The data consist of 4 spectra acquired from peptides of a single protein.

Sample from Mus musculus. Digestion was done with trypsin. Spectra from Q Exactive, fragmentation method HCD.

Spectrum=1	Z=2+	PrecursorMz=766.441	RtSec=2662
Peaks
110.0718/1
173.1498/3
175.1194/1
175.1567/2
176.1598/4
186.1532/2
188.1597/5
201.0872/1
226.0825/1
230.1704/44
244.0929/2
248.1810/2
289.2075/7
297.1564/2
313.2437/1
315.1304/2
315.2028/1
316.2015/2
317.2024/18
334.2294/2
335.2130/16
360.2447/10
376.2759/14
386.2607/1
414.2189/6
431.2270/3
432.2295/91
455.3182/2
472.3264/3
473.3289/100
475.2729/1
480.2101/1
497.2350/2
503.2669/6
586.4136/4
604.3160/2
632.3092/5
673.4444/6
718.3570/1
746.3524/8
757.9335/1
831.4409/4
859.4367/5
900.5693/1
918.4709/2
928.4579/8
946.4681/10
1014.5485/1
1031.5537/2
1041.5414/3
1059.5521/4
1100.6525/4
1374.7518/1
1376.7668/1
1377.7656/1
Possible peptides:
  [+229.1629]-SN[+0.9840]AENISIPK[+229.1629] - confident
Assigned peaks:
ion	m/z
int. AE	201.09
int. EN-H2O	226.08
tag ion	230.17
int. EN	244.09
a1	289.21
int. AEN	315.13
b1	317.20
y1	376.28
b2-H2O	414.22
b2	432.23
y2-H2O	455.32
y2	473.33
a3	475.27
b3	503.27
y3	586.41
a4	604.32
b4	632.31
y4	673.44
a5	718.36
b5	746.35
p-NH3^2	757.93
a6	831.44
b6	859.44
y6	900.57
a7	918.47
b7-H2O	928.46
b7	946.47
a8	1031.55
b8-H2O	1041.54
b8	1059.55
y8	1100.65

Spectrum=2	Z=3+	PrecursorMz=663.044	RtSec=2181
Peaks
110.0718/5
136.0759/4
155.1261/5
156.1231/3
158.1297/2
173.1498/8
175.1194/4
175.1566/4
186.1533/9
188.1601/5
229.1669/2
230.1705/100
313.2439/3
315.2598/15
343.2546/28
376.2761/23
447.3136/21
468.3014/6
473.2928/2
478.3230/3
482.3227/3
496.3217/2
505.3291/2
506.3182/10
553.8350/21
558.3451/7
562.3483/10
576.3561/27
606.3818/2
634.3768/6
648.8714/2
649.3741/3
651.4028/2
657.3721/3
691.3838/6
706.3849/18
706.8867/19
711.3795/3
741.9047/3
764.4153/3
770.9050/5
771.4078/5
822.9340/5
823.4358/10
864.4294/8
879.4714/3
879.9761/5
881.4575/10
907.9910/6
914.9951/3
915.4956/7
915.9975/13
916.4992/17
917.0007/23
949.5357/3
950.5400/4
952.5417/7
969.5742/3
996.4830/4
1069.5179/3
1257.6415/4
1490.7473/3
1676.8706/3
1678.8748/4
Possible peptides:
  [+229.1629]-LYQK[+229.1629]DW[+3.9949]DEAK[+229.1629] - probable
Assigned peaks:
ion	m/z
immonium Y	136.08
tag ion	230.17
a1	315.26
b1	343.25
y1	376.28
y2	447.31
int. K[+229.1629]D	473.29
a2	478.32
b4^2	496.32
b2	506.32
b5^2	553.84
y3-H2O	558.35
y3	576.36
a3	606.38
b3	634.38
b6^2	648.87
b6^2+i	649.37
p-NH3^3	657.37
y4	691.38
b7^2	706.38
b7^2+i	706.89
int. YQK[+229.1629]D	764.42
b8^2	770.91
b8^2+i	771.41
y9^2	822.93
y9^2+i	823.44
y5-NH3	864.43
y5	881.46
y6	996.48

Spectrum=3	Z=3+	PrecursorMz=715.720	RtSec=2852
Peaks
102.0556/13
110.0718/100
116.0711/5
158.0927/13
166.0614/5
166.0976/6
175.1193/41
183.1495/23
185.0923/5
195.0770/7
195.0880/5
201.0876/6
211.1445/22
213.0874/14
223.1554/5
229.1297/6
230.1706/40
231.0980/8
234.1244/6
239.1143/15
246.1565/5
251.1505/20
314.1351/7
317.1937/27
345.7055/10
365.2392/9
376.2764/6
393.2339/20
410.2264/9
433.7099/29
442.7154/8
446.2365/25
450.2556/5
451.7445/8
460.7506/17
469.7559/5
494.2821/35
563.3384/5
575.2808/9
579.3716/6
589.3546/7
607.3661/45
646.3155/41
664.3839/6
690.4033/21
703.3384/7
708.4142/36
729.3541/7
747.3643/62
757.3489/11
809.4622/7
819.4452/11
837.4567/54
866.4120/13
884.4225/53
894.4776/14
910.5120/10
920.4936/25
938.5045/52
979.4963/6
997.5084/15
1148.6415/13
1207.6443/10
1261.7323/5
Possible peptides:
  [+229.1629]-YTLTETPLLHTAQ[+0.9840]EAAR - confident
Assigned peaks:
ion	m/z
immonium E	102.06
immonium H	110.07
y1-NH3	158.09
y1	175.12
int. PL-CO	183.15
int. AQ[+0.9840]	201.09
int. PL	211.14
int. TE-H2O	213.09
int. LH-CO	223.16
y2-NH3	229.13
tag ion	230.17
int. TE	231.10
int. HT	239.11
y2	246.16
int. LH	251.15
y3	317.19
a1	365.24
b1	393.23
y8-H2O^2	433.71
y8^2	442.72
y4	446.24
b2	494.28
y5	575.28
a3	579.37
b3-H2O	589.35
b3	607.37
y6	646.32
b4-H2O	690.40
b4	708.41
y7-H2O	729.35
y7	747.36
a5	809.46
b5-H2O	819.45
b5	837.46
y8-H2O	866.41
y8	884.42
a6	910.51
b6-H2O	920.49
b6	938.50
y9-H2O	979.50
y9	997.51
b8	1148.64
y11	1207.64
b9	1261.73

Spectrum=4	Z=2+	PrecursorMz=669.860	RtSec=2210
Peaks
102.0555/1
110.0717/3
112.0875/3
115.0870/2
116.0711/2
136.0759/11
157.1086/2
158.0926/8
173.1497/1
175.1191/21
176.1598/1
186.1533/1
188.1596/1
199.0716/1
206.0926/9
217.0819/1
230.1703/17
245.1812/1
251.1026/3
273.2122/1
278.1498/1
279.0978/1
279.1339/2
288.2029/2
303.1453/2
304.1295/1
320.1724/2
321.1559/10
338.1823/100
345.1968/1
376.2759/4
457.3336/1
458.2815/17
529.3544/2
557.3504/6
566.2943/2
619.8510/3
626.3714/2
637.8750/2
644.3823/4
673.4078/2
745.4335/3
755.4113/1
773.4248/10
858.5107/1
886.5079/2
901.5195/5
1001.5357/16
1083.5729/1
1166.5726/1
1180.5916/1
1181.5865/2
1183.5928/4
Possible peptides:
  [+229.1629]-K[+100.0160]VSEIDYR - probable
Assigned peaks:
ion	m/z
immonium E	102.06
immonium R-NH3	112.09
immonium Y	136.08
y1-H2O	157.11
y1-NH3	158.09
y1	175.12
int. SE-H2O	199.07
int. SE	217.08
tag ion	230.17
int. DY-CO	251.10
int. DY	279.10
y2-H2O	320.17
y2-NH3	321.16
y2	338.18
b1	458.28
a2	529.35
b2	557.35
y4	566.29
b3-H2O	626.37
b3	644.38
a4	745.43
b4-H2O	755.41
b4	773.42
a5	858.51
b5	886.51
b6	1001.54

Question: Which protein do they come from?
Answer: Nebulin (Neb, A0A571BF58).